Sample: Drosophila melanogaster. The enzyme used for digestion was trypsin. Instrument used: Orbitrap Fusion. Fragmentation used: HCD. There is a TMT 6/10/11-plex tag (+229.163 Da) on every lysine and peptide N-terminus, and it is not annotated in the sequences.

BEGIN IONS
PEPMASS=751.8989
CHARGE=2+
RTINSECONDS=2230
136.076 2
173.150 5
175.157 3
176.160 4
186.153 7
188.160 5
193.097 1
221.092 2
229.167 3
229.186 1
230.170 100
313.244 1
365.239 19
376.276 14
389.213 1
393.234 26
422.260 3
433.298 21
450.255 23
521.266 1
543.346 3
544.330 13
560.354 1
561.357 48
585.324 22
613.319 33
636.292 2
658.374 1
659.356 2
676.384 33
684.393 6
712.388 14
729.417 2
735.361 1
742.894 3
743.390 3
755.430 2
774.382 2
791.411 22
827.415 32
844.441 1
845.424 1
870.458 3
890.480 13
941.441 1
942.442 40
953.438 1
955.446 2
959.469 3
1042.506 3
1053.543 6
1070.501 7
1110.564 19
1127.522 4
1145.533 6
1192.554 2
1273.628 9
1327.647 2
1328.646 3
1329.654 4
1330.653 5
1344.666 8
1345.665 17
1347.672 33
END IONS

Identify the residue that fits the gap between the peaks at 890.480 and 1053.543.
Subtraction gives 163.063, which matches the residue mass of tyrosine (Y) (163.063).

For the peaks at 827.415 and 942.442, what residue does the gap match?
With a residue mass of 115.027, aspartate (D) matches the gap of 115.027.

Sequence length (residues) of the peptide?
Peptide length = 9 residues.

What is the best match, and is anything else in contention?
YGYVDDQGK
Confidence: 0.99

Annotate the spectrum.
230.170 cleaved tag, 561.357 y3, 942.442 b6, 676.384 y4, 613.319 b3, 827.415 b5, 393.234 b1, 450.255 b2, 585.324 a3, 791.411 y5, 433.298 y2, 1110.564 y8, 365.239 a1, 376.276 y1, 712.388 b4, 890.480 y6, 544.330 y3-NH3, 1070.501 b7, 684.393 a4, 1053.543 y7, 1127.522 b8, 743.390 p-NH3^2, 543.346 y3-H2O, 742.894 p-H2O^2, 422.260 a2, 1042.506 a7, 136.076 immonium Y, 221.092 int(GY), 774.382 y5-NH3, 659.356 y4-NH3, 193.097 int(GY-CO), 658.374 y4-H2O

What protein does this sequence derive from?
Cuticular protein 97Eb (Cpr97Eb, Q9VB81), residues 70 to 78.

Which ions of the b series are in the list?
b1, b2, b3, b4, b5, b6, b7 and b8.

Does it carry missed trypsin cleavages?
None present.

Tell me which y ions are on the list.
y1, y2, y3, y4, y5, y6, y7 and y8.